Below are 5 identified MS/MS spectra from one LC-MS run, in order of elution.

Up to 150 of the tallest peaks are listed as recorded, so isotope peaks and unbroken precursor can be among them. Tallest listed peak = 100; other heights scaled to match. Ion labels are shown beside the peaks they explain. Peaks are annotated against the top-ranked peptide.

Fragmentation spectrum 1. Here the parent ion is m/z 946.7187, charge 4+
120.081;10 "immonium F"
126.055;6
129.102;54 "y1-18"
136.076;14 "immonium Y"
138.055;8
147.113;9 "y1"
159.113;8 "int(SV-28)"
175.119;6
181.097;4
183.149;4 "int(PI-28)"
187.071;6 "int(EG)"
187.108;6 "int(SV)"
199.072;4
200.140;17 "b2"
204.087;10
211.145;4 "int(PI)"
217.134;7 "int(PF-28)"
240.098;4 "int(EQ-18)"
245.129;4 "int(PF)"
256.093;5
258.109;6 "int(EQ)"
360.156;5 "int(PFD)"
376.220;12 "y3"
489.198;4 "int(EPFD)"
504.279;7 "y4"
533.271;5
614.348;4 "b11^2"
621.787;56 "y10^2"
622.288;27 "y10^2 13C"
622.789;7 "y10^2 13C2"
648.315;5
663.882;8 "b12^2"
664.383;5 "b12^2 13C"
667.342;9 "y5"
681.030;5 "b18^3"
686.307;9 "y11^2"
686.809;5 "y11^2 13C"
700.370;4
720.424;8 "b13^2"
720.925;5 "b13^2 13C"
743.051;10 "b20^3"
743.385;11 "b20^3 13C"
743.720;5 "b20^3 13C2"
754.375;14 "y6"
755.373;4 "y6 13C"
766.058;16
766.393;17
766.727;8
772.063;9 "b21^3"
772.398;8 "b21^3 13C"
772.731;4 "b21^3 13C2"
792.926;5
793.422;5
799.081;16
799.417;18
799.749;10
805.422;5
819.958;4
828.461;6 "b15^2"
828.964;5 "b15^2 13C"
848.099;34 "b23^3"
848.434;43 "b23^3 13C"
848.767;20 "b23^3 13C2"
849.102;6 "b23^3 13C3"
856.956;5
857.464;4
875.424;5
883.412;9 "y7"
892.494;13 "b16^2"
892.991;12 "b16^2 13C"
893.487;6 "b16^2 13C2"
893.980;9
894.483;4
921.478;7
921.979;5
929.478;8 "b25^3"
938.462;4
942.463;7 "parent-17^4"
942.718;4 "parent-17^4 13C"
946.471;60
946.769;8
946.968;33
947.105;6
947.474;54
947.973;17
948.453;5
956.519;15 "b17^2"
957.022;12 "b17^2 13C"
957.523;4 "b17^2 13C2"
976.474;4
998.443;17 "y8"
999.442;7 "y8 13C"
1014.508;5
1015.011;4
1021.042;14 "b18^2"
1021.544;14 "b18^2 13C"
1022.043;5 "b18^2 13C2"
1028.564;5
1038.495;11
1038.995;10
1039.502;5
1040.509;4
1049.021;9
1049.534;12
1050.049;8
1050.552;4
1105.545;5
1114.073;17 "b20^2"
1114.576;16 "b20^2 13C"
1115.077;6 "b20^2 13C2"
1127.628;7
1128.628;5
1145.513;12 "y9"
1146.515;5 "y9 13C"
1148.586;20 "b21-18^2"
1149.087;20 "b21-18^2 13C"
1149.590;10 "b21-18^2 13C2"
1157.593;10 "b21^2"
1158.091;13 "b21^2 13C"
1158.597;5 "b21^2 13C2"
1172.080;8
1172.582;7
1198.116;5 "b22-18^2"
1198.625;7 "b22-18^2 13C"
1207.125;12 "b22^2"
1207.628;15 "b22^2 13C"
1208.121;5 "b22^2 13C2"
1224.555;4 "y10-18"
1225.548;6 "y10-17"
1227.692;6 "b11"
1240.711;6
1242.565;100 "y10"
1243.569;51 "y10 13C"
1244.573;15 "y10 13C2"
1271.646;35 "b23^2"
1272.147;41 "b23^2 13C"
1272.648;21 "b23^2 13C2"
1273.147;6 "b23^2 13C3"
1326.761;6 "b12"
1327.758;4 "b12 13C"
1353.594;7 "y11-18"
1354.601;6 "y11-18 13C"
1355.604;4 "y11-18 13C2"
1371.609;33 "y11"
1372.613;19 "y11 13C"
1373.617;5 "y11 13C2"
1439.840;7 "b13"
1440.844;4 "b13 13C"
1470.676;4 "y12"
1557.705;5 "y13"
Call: AKPILTTHEHVVLSEQQEGESVEPFDESYQTQK
P(correct): 99%

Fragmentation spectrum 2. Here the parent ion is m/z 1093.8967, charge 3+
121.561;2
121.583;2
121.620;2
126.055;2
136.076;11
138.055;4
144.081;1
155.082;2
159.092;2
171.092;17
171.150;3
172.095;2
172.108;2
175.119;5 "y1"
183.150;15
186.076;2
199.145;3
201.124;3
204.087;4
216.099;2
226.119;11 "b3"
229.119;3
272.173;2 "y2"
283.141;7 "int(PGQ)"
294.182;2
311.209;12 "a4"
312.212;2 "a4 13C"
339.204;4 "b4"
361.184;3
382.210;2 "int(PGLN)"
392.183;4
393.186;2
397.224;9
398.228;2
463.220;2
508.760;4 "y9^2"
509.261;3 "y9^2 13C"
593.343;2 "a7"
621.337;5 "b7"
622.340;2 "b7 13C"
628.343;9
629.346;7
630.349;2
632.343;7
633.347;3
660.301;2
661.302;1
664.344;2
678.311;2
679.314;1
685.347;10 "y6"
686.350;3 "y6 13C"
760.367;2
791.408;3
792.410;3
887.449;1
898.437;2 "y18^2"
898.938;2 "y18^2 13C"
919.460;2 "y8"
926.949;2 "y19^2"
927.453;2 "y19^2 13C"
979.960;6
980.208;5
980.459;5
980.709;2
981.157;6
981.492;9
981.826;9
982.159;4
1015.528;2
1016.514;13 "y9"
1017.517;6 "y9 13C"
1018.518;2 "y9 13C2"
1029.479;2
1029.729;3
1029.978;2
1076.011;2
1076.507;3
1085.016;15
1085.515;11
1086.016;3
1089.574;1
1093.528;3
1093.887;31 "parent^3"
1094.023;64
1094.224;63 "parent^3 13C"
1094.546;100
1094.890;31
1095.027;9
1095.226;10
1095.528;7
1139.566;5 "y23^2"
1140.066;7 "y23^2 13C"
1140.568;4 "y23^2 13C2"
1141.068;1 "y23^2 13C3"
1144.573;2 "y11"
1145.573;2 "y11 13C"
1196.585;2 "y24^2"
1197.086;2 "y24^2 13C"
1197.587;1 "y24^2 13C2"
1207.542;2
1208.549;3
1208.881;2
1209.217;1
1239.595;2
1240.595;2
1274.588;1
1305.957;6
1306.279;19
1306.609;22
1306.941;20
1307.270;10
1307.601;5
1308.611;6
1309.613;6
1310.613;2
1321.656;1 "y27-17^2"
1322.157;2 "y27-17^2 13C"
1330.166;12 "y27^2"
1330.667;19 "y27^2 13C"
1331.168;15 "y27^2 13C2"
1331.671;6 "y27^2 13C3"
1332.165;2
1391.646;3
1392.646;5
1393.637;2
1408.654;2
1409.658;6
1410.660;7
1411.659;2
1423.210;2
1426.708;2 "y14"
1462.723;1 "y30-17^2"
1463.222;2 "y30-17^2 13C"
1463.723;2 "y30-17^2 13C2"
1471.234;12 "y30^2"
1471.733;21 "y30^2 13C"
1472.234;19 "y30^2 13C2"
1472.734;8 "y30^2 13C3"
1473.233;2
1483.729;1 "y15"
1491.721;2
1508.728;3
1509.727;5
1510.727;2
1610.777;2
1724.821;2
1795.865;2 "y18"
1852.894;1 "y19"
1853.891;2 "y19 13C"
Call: AGPIPGQPGLNPQSLGPQSGPGQGAPPHPGQMPR
P(correct): 90%

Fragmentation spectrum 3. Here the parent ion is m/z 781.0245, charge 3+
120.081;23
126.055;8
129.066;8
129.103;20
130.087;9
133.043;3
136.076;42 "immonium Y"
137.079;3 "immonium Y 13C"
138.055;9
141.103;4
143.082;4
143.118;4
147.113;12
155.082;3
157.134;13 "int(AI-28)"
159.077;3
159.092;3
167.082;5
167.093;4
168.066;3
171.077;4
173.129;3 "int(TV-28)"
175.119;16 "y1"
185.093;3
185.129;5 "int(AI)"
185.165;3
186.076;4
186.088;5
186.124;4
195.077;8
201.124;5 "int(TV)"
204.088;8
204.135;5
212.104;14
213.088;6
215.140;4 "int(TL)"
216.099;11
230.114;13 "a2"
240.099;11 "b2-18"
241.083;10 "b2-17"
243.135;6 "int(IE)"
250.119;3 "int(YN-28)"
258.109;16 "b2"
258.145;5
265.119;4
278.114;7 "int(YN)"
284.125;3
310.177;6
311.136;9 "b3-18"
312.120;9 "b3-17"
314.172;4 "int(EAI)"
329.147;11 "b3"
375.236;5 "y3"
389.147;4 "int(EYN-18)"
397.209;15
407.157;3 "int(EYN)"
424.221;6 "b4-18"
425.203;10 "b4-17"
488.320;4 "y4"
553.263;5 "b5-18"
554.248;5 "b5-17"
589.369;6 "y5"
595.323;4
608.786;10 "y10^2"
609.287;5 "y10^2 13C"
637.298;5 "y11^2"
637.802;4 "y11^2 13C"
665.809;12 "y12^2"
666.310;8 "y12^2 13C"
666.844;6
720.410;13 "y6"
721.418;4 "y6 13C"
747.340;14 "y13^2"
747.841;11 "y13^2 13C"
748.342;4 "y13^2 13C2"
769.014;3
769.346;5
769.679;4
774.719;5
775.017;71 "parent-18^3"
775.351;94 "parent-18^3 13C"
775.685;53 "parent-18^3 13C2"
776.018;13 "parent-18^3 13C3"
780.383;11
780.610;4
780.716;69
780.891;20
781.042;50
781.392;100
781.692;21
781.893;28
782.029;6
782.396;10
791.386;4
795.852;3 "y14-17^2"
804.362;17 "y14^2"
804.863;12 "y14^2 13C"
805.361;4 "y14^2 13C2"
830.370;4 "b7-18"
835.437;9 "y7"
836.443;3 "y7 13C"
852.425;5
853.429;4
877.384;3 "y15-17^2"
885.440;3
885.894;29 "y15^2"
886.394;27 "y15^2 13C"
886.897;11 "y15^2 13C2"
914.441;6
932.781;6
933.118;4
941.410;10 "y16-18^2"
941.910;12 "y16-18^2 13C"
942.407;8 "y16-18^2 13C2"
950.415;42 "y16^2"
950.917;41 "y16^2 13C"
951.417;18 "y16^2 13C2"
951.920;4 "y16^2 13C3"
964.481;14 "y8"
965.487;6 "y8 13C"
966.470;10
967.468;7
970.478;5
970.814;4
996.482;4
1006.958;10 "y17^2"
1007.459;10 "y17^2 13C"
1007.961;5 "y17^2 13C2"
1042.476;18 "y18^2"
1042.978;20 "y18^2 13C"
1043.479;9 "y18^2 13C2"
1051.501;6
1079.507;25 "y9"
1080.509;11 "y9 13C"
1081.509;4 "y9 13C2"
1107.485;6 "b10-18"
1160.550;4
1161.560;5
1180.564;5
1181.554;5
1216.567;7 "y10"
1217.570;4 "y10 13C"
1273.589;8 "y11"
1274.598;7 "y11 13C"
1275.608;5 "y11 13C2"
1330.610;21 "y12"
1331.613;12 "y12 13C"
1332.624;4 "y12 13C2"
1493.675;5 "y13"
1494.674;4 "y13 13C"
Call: QEAIEYNYGGHDEDMTLTVR
P(correct): 99%

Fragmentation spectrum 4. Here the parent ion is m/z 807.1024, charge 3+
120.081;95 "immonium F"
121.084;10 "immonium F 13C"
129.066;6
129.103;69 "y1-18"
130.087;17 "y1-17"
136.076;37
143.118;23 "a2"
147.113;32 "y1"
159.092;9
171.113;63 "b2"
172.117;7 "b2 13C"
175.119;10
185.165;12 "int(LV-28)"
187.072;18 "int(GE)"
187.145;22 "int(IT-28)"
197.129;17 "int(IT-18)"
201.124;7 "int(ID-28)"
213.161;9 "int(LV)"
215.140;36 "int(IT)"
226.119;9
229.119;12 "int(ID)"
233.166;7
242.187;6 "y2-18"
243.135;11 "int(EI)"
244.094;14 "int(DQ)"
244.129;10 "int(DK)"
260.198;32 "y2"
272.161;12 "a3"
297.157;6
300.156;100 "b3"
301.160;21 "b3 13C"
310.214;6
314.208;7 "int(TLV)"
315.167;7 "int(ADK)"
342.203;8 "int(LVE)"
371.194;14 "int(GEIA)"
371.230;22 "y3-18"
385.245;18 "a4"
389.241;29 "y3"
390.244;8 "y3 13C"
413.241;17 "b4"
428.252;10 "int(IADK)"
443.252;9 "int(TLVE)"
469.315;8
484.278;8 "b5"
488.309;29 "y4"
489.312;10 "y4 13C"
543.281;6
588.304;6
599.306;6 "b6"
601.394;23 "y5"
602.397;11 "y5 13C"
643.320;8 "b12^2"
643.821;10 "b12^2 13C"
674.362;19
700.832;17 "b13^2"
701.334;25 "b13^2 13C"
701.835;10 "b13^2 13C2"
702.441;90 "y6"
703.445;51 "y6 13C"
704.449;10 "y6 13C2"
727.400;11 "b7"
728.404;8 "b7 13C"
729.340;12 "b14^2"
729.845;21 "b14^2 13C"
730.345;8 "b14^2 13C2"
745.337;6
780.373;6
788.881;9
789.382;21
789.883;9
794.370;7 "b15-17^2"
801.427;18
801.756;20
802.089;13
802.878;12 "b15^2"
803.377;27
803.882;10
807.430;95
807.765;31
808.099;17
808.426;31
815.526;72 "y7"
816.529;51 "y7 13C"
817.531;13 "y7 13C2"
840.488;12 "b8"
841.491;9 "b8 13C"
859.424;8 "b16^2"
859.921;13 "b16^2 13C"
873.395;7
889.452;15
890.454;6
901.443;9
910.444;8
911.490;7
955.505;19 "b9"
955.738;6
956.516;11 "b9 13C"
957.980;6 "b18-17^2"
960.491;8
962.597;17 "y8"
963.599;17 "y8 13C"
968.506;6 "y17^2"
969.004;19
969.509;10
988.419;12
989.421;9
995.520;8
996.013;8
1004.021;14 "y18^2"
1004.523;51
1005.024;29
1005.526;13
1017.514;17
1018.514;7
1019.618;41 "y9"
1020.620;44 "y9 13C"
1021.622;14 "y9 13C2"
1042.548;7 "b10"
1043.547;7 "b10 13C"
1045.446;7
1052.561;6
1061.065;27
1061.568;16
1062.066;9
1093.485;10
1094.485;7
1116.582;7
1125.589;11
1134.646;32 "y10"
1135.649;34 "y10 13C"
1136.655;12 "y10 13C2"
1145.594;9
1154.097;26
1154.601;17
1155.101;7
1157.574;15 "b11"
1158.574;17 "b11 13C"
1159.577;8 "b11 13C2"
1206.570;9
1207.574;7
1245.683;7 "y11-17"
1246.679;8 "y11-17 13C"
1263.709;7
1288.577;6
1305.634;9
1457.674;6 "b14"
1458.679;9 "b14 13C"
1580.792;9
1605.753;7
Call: LGEIADKIDSDQDGFITLVELK
P(correct): 99%

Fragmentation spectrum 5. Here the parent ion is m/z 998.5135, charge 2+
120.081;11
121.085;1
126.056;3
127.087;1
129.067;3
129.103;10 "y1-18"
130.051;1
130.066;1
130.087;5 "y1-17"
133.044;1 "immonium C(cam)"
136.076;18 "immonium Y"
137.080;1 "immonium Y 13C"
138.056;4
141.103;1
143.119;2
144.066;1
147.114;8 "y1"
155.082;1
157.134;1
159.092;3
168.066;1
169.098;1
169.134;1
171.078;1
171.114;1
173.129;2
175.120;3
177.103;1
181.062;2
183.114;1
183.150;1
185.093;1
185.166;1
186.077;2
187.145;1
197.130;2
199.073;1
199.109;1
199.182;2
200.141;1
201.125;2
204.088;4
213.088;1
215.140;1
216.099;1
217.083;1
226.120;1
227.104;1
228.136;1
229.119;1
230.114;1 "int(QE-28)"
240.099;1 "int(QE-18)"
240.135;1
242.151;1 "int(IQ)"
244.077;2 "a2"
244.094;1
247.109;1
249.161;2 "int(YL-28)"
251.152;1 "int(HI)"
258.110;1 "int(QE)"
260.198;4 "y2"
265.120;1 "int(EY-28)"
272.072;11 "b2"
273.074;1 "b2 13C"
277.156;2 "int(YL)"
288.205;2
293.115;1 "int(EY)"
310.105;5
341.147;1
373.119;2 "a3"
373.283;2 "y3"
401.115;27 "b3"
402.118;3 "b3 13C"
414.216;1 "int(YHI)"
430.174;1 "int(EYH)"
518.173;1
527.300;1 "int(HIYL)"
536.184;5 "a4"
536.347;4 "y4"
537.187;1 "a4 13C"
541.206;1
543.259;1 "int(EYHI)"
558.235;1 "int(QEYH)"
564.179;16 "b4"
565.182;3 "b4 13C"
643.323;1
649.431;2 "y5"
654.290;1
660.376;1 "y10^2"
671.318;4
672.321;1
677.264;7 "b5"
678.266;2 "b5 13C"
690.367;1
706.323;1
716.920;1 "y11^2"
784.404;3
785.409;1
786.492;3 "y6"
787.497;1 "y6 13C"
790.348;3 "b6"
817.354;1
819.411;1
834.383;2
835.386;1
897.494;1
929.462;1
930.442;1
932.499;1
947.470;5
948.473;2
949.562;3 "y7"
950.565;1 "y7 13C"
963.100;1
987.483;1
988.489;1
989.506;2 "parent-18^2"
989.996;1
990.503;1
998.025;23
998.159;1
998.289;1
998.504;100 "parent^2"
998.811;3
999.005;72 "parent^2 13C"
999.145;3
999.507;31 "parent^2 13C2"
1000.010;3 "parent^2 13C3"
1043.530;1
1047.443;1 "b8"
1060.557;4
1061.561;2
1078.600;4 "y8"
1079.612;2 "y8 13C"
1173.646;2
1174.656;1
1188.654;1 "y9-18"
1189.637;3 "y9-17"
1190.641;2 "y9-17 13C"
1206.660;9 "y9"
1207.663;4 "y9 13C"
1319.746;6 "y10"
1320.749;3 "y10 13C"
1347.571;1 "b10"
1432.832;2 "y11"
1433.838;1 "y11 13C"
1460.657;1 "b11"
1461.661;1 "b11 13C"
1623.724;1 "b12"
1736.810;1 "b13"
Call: [Gln->pyro-Glu]-QC[Carbamidomethyl]EYLIQEYHIYLLK
P(correct): 99%

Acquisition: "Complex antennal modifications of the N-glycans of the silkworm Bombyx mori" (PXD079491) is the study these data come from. Sample species: Bombyx mori. Experimental condition: extract: HILIC glycopeptide enrichment, trypsin in-solution digest. The peptides come from proteins digested with trypsin. The instrument was Q Exactive HF, and the fragmentation method was HCD.